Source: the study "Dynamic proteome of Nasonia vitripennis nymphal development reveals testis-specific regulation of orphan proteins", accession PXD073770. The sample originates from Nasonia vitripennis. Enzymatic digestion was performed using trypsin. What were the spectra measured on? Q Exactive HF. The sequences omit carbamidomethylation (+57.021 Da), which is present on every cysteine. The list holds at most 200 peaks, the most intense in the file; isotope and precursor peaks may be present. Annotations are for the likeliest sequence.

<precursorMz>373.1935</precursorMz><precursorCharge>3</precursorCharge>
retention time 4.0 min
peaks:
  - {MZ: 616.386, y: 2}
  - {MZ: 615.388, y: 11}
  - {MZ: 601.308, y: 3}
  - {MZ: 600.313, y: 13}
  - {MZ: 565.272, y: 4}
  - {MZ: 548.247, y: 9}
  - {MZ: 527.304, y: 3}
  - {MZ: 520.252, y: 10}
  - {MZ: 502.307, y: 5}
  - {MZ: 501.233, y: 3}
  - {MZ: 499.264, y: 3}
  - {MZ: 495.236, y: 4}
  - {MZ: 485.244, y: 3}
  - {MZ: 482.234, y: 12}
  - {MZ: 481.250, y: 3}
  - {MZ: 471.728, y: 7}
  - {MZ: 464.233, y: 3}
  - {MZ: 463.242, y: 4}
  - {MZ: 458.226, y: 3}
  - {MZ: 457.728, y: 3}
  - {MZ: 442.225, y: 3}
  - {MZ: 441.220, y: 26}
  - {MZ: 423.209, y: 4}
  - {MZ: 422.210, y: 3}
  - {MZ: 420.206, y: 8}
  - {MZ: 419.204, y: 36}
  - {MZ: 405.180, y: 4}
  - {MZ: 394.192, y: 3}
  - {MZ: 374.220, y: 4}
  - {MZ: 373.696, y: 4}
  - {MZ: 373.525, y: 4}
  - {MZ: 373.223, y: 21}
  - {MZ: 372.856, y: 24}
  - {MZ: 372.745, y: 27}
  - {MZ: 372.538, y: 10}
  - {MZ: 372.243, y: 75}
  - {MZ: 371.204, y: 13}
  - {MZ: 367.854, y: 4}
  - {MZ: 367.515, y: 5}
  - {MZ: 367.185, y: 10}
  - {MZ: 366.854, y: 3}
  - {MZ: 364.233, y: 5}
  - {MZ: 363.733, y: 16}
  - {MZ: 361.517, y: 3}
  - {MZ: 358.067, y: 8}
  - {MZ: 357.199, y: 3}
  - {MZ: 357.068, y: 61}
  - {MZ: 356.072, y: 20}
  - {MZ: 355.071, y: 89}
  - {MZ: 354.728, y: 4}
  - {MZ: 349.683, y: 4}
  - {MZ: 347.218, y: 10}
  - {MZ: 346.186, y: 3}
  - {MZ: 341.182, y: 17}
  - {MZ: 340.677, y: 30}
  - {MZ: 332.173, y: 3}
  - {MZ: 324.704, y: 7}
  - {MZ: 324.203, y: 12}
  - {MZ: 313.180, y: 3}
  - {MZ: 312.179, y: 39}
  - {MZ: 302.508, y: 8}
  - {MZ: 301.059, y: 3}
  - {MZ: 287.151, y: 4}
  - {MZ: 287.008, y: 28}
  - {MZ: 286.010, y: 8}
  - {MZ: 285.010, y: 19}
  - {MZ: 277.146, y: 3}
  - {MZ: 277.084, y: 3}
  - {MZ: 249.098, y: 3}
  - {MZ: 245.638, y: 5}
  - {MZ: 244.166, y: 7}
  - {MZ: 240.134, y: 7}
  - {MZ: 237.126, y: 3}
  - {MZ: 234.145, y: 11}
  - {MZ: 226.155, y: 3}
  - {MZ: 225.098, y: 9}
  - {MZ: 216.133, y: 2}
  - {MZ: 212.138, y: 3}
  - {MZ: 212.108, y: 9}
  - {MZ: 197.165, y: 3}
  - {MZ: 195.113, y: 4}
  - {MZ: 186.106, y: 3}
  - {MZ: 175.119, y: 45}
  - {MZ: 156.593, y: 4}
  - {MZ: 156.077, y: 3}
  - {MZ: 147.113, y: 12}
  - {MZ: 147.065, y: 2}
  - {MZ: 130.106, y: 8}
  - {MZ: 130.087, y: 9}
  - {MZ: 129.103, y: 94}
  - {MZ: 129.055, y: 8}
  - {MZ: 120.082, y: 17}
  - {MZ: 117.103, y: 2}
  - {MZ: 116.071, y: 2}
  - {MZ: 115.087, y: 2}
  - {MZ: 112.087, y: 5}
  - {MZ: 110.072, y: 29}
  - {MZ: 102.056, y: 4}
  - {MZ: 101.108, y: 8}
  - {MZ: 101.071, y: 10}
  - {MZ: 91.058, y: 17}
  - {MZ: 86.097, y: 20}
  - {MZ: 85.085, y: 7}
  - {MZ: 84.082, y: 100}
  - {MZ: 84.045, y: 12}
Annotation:
imm(E-H2O): 84.045
imm(K-NH3): 84.082
imm(K-NH3) 13C: 85.085
imm(L/I): 86.097
imm(Q): 101.071
a1: 101.108
imm(E): 102.056
imm(H): 110.072
y1-H2O: 129.103
y1-NH3: 130.087
y1-H2O 13C: 130.106
y1: 147.113
y3++: 186.106
b2-CH4SO: 212.138
y2-H2O: 216.133
y2: 234.145
b3-CH4SO: 341.182
y6++: 357.199
y3: 371.204
b3: 405.180
y8-CH4SO++: 463.242
y4-H2O: 481.250
y4-NH3: 482.234
y8++: 495.236
y4: 499.264
b4-NH3: 501.233
y5: 600.313
Putative IDs:
1. KM[+15.9949]EITQHSK	99%
PTMs: oxidation on M2
Elemental formula: C46H80N14O16S
Theoretical neutral mass: 1116.5597 Da
Share of listed intensity explained: 32%